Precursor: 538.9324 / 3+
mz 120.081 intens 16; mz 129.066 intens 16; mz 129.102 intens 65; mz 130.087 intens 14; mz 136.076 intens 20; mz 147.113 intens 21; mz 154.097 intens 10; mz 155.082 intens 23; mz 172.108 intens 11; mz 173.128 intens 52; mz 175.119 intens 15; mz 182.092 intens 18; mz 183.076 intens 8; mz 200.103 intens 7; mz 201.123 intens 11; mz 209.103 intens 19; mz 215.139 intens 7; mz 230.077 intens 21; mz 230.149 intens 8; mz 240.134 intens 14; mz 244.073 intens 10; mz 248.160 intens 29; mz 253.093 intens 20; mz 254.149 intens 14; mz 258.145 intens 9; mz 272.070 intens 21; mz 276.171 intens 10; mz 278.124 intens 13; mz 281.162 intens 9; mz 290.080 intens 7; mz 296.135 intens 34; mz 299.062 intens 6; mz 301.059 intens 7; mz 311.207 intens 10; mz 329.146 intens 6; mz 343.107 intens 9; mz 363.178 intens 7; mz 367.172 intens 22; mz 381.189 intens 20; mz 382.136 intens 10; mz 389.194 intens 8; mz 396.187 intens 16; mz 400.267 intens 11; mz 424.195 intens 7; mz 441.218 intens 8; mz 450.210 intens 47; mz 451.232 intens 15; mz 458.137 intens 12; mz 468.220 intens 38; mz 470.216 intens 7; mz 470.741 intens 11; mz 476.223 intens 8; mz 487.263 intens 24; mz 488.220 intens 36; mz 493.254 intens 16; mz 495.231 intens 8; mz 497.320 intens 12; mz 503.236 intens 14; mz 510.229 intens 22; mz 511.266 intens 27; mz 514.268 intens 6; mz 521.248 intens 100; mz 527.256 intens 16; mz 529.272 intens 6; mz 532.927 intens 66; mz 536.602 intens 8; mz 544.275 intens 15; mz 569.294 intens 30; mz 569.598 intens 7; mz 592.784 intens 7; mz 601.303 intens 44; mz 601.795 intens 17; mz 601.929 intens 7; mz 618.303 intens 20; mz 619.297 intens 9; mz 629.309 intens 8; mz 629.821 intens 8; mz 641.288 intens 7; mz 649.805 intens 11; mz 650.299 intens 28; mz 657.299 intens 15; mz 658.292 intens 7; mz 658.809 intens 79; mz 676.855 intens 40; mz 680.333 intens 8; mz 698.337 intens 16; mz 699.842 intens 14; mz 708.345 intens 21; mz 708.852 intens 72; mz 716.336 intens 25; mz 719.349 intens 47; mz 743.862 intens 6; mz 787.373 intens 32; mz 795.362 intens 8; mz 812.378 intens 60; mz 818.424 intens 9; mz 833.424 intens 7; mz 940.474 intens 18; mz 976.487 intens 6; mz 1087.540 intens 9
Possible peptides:
1. QAVNN[Deamidated]FKNETGYTK, about even
2. QAVN[Deamidated]NFKNETGYTK, about even
Fragment matches (top candidate): y1 (147.113), y2 (248.160), y5 (569.294), y6 (698.337), y7 (812.378), y8 (940.474), y8^2+ (470.741), y9 (1087.540), y9^2+ (544.275), y11^2+ (658.809), y12^2+ (708.345), y13^2+ (743.862), b2 (200.103), y1-H2O (129.102), y1-NH3 (130.087), y2-H2O (230.149), y10-H2O^2+ (592.784), y11-H2O^2+ (649.805), y11-NH3^2+ (650.299), b2-H2O (182.092), b2-NH3 (183.076), b3-H2O (281.162), b4-NH3 (396.187), b5-H2O (510.229), b6-H2O (657.299), a2 (172.108), precursor-H2O^3+ (532.927), VNN[Deamidated] internal (329.146), immonium F (120.081), immonium Y (136.076)

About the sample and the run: The sample was obtained from Homo sapiens. The sample: strain: HEK293T; material: cells. Digest: trypsin. Precursor fragmentation: HCD.